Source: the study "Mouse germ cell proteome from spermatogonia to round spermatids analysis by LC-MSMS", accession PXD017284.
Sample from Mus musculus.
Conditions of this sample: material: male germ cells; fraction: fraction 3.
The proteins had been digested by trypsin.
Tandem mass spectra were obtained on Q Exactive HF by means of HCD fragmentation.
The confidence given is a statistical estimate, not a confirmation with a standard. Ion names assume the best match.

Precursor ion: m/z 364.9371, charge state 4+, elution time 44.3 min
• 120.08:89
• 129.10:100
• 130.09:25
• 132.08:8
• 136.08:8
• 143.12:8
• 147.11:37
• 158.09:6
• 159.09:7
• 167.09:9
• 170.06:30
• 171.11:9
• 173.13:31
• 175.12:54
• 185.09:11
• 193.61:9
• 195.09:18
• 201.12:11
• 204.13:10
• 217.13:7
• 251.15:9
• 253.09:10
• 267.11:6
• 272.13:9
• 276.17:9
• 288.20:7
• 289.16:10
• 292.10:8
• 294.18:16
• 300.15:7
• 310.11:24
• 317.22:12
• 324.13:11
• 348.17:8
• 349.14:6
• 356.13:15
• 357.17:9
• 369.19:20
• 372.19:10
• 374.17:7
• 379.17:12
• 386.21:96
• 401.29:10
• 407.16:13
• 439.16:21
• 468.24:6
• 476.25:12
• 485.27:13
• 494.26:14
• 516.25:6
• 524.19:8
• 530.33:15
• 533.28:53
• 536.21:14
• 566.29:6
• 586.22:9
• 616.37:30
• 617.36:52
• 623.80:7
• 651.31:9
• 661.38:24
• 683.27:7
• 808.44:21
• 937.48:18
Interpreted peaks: 386.21 -> y3 | 120.08 -> immonium F | 175.12 -> y1 | 533.28 -> y4 | 661.38 -> y5 | 310.11 -> DGH internal | 439.16 -> DGHE internal | 808.44 -> y6 | 369.19 -> y3-NH3 | 937.48 -> y7 | 536.21 -> PDGHE internal | 407.16 -> PDGH internal | 324.13 -> GHE internal | 289.16 -> y2 | 193.61 -> y3(2+) | 272.13 -> y2-NH3 | 623.80 -> y10(2+) | 683.27 -> PDGHEF internal | 566.29 -> y9(2+) | 158.09 -> y1-NH3 | 516.25 -> y4-NH3
Leading candidate: LPDGHEFKFPNR (confidence 99%)
Chemical formula: C67H97N19O18 | Calculated mass: 1455.7259 Da | Mass error: -4.5 ppm | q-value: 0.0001 | Protein: Galectin-1 (Lgals1, P16045) | Position in protein: 101-112 | Taxon: Mus musculus